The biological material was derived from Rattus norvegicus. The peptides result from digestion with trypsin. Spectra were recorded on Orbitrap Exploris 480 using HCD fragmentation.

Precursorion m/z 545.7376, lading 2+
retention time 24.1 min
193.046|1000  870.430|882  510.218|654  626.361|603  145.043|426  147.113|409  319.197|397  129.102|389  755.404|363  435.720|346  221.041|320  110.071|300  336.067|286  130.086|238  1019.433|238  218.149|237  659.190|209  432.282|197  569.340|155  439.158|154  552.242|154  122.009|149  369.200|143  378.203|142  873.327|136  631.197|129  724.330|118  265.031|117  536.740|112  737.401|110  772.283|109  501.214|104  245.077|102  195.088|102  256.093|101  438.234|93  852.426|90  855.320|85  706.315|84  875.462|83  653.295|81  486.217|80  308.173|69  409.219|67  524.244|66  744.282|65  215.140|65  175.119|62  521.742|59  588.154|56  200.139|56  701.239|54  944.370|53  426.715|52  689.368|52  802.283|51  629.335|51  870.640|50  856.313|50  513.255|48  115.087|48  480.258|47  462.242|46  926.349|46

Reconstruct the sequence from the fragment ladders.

Precursor m/z = 545.7376, charge = 2+, neutral mass = 1089.461 Da.

The y series goes from the C-terminus, and its starting value is water plus a proton (19.018):
y1 147.113: +128.095 = K
y2 218.149: +71.036 = A
y3 319.197: +101.048 = T
y4 432.282: +113.085 = L/I
y5 569.340: +137.058 = H
y6 626.361: +57.021 = G
y7 755.404: +129.043 = E
y8 870.430: +115.026 = D
y9 1019.433: +149.003 = C(+45.99)
Last y -> MH+ (whole peptide): 71.03 = A

b series, N-terminal end first, starting from the mass of a proton (1.007):
b2 221.041: +220.034 = possibly A + C(+45.99)
b3 336.067: +115.026 = D
b? 659.190: +323.123 = possibly H + W
b? 772.283: +113.093 = L/I
b? 873.327: +101.044 = T
MH+ less water exceeds the last b ion by 199.13, corresponding to possibly A + K

The peptide assignment is AC[Methylthio]DEGHITAK, for which the calculated mass is 1089.458 Da. Telling L from I takes more than these masses.

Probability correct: 99%
Matched peaks:
147.113,y1
218.149,y2
319.197,y3
432.282,y4
569.340,y5
626.361,y6
755.404,y7
378.203,y7^2
870.430,y8
435.720,y8^2
1019.433,y9
510.218,y9^2
221.041,b2
336.067,b3
659.190,b6
772.283,b7
873.327,b8
129.102,y1-18
130.086,y1-17
200.139,y2-18
737.401,y7-18
369.200,y7-18^2
852.426,y8-18
426.715,y8-18^2
501.214,y9-18^2
855.320,b8-18
926.349,b9-18
193.046,a2
631.197,a6
744.282,a7
195.088,internal GH
215.140,internal IT
245.077,internal DE
265.031,internal C[Methylthio]D
308.173,internal GHI
409.219,internal GHIT
439.158,internal DEGH
110.071,imm. H